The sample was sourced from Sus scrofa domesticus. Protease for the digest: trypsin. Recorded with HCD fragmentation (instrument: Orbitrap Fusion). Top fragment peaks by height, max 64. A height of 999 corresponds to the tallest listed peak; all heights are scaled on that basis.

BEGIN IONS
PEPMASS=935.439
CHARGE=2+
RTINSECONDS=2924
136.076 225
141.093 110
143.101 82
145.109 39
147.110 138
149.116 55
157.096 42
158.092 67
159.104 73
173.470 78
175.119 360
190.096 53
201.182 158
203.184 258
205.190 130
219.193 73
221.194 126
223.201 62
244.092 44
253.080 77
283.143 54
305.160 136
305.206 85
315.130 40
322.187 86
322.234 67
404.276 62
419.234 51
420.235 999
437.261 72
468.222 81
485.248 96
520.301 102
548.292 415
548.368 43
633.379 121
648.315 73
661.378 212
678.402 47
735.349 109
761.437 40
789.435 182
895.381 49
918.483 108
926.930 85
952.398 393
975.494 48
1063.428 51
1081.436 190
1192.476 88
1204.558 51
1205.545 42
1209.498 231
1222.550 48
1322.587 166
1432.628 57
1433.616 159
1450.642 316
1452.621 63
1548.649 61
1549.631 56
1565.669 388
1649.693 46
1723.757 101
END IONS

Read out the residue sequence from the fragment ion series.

From precursor m/z 935.439 and charge 2+, the neutral mass comes to 1868.863 Da.

Beginning at water plus a proton (19.018), read the y ions from the C-terminus:
y1 175.119: +156.101 = R
y2 322.187: +147.068 = F
y3 485.248: +163.061 = Y
y4 648.315: +163.067 = Y
y5 735.349: +87.034 = S
y6 895.381: +160.032 = C(+57.02)
y7 952.398: +57.017 = G
y8 1081.436: +129.038 = E
y9 1209.498: +128.062 = Q
y10 1322.587: +113.089 = L/I
y11 1450.642: +128.055 = Q
Subtract the last y ion from the whole peptide (MH+): 419.23 = D with the terminal +304.21

Beginning at a proton (1.007), read the b ions from the N-terminus:
b1 420.235: +419.228 = D with the terminal +304.21
b2 548.292: +128.057 = Q
b3 661.378: +113.086 = L/I
b4 789.435: +128.057 = Q
b5 918.483: +129.048 = E
b6 975.494: +57.011 = G
b8 1222.550: +247.056 = possibly C(+57.02) + S (order not shown)

Spectrum assigned to [+304.2054]-DQLQEGC[+57.0215]SYYFR (calc. 1868.867 Da). The steps do not tell L from I, so the letters chosen there are not shown by the ladders.

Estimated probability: 99%
Peak assignments:
175.119,y1+
322.187,y2+
485.248,y3+
648.315,y4+
735.349,y5+
895.381,y6+
952.398,y7+
1081.436,y8+
1209.498,y9+
1322.587,y10+
1450.642,y11+
420.235,b1+
548.292,b2+
661.378,b3+
789.435,b4+
918.483,b5+
975.494,b6+
1222.550,b8+
158.092,y1-NH3+
305.160,y2-NH3+
468.222,y3-NH3+
1063.428,y8-H2O+
1192.476,y9-NH3+
1432.628,y11-H2O+
1433.616,y11-NH3+
1204.558,b8-H2O+
1205.545,b8-NH3+
520.301,a2+
633.379,a3+
926.930,prec-NH3++
315.130,QEG internal
136.076,imm Y